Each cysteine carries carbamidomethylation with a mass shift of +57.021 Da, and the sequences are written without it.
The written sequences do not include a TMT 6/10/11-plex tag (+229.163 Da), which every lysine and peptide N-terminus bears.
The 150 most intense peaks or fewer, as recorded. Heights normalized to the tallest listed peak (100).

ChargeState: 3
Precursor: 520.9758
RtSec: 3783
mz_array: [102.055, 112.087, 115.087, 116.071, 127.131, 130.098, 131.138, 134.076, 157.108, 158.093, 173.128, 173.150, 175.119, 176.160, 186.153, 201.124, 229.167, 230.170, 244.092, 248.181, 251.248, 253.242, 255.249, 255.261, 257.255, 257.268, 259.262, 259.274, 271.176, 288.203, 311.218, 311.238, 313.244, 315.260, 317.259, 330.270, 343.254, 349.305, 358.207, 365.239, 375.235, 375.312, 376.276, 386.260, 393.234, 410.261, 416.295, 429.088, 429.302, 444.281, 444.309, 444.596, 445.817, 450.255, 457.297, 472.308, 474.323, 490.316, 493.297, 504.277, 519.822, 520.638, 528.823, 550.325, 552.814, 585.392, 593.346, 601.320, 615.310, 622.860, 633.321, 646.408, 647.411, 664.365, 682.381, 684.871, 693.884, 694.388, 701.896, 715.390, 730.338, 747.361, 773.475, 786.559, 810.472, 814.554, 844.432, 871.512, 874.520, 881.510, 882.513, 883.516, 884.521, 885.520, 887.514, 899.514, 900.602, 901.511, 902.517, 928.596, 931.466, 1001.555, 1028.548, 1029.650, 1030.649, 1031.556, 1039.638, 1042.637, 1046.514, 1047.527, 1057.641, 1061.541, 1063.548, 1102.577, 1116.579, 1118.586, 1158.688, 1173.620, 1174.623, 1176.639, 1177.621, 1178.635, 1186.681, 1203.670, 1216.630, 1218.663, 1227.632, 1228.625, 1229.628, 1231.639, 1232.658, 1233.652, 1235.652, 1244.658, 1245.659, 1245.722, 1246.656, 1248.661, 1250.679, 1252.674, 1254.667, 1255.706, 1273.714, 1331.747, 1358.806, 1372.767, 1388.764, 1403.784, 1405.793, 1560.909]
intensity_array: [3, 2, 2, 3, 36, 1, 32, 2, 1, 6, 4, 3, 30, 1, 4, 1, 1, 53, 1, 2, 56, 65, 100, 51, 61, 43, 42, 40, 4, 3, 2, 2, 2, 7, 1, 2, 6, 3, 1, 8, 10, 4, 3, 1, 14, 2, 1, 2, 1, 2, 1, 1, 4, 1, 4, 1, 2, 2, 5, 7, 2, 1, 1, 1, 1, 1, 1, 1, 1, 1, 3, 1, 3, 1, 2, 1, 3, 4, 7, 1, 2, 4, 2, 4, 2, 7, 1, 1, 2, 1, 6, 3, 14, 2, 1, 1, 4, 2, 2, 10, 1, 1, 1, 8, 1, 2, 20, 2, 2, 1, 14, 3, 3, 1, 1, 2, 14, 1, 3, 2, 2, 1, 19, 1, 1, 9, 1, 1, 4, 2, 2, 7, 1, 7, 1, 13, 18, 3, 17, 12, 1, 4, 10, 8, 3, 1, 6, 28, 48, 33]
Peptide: LNKNEESLR (confidence 99%)
Mods: only the fixed ones
Error: +1.2 ppm
Backbone bonds with an ion: 8 of 8
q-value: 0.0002
Precursor neutral mass: 1559.906 Da
Stretches of unproven order: none
Peak identities: [(230.170, "whole tag"), (127.131, "reporter"), (1560.909, "precursor"), (131.138, "reporter"), (175.119, "y1"), (1039.638, "b5-H2O"), (1186.681, "b6"), (1057.641, "b5"), (1158.688, "a6"), (1245.722, "a7"), (375.235, "y3"), (928.596, "b4"), (1273.714, "b7"), (1218.663, "y8"), (1029.650, "a5"), (504.277, "y4"), (814.554, "b3"), (315.260, "a1"), (158.093, "y1-NH3"), (343.254, "b1"), (1255.706, "b7-H2O"), (271.176, "y2-NH3"), (457.297, "b2"), (900.602, "a4"), (747.361, "y6"), (786.559, "a3"), (102.055, "imm(E)"), (288.203, "y2"), (633.321, "y5"), (112.087, "imm(R-NH3)"), (730.338, "y6-NH3"), (601.320, "y8-NH3++"), (358.207, "y3-NH3"), (429.302, "a2"), (157.108, "y1-H2O"), (552.814, "y7++"), (1030.649, "a5 M+1"), (615.310, "y5-H2O")]

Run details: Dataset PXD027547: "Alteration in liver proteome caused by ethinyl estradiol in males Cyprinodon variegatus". The sample was taken from Cyprinodon variegatus. The sample: run type: fraction series; material: liver; sex: male; TMT mix: 5 ethinyl estradiol 100 ng/L pools and 5 solvent control (DMSO) pools; time: 7 days exposure. The digesting enzyme was trypsin. Tandem mass spectra were obtained on LTQ Orbitrap Elite.